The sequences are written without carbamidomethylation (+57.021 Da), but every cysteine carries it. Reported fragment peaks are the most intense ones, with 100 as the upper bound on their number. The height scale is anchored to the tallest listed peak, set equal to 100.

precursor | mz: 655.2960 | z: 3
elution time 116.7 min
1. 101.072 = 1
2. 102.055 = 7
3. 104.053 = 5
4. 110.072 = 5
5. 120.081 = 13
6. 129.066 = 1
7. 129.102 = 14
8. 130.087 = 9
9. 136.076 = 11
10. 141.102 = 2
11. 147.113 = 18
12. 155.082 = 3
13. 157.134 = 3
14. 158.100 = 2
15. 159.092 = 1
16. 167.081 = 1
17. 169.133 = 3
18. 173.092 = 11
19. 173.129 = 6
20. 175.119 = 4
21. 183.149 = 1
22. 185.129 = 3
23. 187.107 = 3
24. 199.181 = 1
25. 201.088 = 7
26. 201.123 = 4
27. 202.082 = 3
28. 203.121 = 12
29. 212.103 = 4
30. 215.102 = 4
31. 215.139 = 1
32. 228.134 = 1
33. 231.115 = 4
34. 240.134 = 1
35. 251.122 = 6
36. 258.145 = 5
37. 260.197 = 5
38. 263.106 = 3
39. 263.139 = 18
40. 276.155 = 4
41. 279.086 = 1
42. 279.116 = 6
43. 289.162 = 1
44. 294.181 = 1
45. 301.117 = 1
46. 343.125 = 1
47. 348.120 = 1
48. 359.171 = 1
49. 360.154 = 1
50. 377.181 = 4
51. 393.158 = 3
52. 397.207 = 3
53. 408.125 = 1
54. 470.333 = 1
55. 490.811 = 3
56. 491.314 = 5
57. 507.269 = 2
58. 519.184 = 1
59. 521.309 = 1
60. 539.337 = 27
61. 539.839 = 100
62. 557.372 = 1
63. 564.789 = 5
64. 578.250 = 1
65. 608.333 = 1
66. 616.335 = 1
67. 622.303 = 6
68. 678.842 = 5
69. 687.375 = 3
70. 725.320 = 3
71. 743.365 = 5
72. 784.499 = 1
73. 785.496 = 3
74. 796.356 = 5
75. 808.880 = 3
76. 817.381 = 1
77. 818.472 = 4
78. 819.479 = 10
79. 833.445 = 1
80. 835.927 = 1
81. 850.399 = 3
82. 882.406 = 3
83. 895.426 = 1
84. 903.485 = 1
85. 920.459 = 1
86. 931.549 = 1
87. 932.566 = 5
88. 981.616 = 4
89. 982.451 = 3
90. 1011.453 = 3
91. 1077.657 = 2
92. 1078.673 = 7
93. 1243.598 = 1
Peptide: AEM(ox)MELN(deam)DRFASYIEK, 95%
Modified residues: oxidation on M3 and deamidation on N7
Calculated monoisotopic mass: 1962.8703 Da
Matched intensity: 30%
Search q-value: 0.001
Taxon: Homo sapiens
Neutral mass: 1962.866 Da
Stretches of unproven order: A1-E2, R9-I14
Peak assignments:
m/z 147.113: y1+
m/z 129.102: y1-H2O+
m/z 120.081: imm. F
m/z 136.076: imm. Y
m/z 173.092: a2+
m/z 130.087: y1-NH3+
m/z 201.088: b2+
m/z 102.055: imm. E
m/z 622.303: y10++
m/z 743.365: y12++
m/z 678.842: y11++
m/z 564.789: y9++
m/z 258.145: y2-H2O+
m/z 104.053: imm. M
m/z 276.155: y2+
m/z 808.880: y13++
m/z 882.406: y14++
m/z 850.399: y14-CH4SO++
m/z 507.269: y8++
m/z 1243.598: y10+
m/z 348.120: b3+
m/z 408.125: EM(ox)M internal

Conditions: The biological material was derived from Homo sapiens. Conditions of this sample: material: tumor tissue; clinical group: adamantinomatous craniopharyngioma. For digestion, trypsin was used. The instrument in this experiment was Q Exactive Plus; ions were fragmented by HCD.